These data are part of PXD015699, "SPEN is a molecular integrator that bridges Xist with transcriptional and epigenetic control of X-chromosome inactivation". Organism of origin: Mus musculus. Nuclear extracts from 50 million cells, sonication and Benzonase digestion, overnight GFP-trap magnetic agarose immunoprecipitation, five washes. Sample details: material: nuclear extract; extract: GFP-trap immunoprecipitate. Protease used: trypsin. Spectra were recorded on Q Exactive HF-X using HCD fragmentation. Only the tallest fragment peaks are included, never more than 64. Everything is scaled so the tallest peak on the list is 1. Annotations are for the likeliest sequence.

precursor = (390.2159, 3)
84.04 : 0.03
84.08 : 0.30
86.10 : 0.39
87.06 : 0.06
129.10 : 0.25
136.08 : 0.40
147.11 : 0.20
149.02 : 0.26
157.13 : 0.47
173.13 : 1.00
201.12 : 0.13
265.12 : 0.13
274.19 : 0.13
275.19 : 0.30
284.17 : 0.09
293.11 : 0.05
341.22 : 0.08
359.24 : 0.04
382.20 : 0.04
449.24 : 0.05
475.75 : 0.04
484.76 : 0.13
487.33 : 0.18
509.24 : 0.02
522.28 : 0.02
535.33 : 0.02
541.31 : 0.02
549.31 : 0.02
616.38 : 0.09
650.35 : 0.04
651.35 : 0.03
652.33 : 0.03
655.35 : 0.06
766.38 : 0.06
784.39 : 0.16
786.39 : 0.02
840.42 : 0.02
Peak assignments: a2 (173.13) | immonium L/I (86.10) | immonium K-NH3 (84.08) | y1-H2O (129.10) | y1 (147.11) | y6 (784.39) | y8++ (484.76) | b2 (201.12) | y2 (284.17) | y5 (655.35) | immonium N (87.06) | y7++ (449.24) | y8-H2O++ (475.75) | immonium E-H2O (84.04) | y4 (541.31)
Assignment: SIAIENKEHK (confident, 99%)
Chemical formula: C50H85N15O17; Theoretical neutral mass: 1167.6248 Da; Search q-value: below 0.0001; From protein: Zinc finger protein 281 (Znf281, Q99LI5); Measured neutral mass: 1167.626 Da